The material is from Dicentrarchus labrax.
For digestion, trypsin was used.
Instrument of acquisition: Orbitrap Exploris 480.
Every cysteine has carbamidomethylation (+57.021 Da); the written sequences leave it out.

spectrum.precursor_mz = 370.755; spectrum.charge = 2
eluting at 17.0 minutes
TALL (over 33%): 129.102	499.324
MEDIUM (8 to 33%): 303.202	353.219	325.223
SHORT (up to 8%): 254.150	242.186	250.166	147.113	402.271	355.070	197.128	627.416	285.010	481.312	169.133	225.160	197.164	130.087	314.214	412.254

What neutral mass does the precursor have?
In daltons, 739.495, from (m/z − 1.00728) × 2.

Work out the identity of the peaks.
y1 = 147.11, y3 = 303.20, y4 = 402.27, y5 = 499.32, y5^2 = 250.17, y6 = 627.42, y6^2 = 314.21, b2 = 242.19, y1-18 = 129.10, y1-17 = 130.09, b2-17 = 225.16, PV-28 internal = 169.13, PV internal = 197.13, PVG internal = 254.15, KPV internal = 325.22, PVGV internal = 353.22

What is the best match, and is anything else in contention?
LKPVGVK - 99%

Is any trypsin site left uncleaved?
The peptide contains none.